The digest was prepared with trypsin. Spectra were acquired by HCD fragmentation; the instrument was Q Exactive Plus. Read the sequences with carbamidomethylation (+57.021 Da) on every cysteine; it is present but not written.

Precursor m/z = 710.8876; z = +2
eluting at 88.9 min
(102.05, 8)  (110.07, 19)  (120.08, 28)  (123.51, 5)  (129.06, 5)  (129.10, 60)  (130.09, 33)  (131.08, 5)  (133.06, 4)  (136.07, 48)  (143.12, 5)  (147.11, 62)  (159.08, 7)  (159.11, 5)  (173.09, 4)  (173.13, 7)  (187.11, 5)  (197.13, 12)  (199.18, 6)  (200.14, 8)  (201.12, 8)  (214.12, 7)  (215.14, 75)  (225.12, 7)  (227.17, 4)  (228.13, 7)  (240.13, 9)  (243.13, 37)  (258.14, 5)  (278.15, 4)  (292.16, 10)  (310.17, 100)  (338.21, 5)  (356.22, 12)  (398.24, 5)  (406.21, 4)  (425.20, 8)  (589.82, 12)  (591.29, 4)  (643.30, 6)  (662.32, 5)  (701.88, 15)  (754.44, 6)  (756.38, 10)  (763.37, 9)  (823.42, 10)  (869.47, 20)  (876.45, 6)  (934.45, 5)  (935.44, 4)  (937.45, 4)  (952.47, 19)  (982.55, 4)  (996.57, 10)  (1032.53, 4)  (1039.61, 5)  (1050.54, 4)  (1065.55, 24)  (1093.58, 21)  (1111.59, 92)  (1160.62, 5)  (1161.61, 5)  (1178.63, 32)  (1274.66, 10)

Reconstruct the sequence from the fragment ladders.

The precursor ion (m/z 710.8876, charge 2+) has a neutral mass of 1419.761 Da.

Here is the y series, read from the C-terminus and starting from water plus a proton (19.018):
y1 147.11: +128.09 = K
y2 310.17: +163.06 = Y
y3 425.20: +115.03 = D
y? 823.42: +398.22 = a gap of unknown composition
y? 952.47: +129.05 = E
y? 1065.55: +113.08 = L/I
y? 1178.63: +113.08 = L/I
Remainder from the last y ion to MH+: 242.14 = tentatively E + L/I, or K + N, order unknown

b ions read from the N-terminal end; the starting point is a proton (1.007):
b2 243.13: +242.12 = tentatively E + L/I, or K + N, order unknown
b3 356.22: +113.09 = L/I
b? 754.44: +398.22 = a gap of unknown composition
b? 996.57: +242.13 = tentatively E + L/I, or K + N, order unknown
b? 1111.59: +115.02 = D
b? 1274.66: +163.07 = Y
MH+ less water exceeds the last b ion by 128.10, corresponding to K

Joining the ladders at b 754.44 and y 823.42: 156.08 = R

Together the steps give [gap 242.12]LLER[gap 242.13]DYK, with each open stretch written as its mass. L = Leu or Ile.

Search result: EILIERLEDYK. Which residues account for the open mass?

242.12 = EI (calculated 242.127)
242.13 = LE (calculated 242.127)
Its calculated mass is 1419.761 Da, and the precursor gives 1419.761.

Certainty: 0.99
What each peak is: {"a1": 102.05, "y1-18": 129.10, "y1-17": 130.09, "imm Y": 136.07, "y1": 147.11, "IL-28 internal": 199.18, "a2": 215.14, "b2-18": 225.12, "IL internal": 227.17, "b2": 243.13, "y2-18": 292.16, "y2": 310.17, "b3-18": 338.21, "b3": 356.22, "y3": 425.20, "y9(2+)": 589.82, "p-18(2+)": 701.88, "b6": 754.44, "y6": 823.42, "y7-18": 934.45, "y7-17": 935.44, "y7": 952.47, "b8": 996.57, "y8": 1065.55, "b9-18": 1093.58, "b9": 1111.59, "y9-18": 1160.62, "y9-17": 1161.61, "y9": 1178.63, "b10": 1274.66}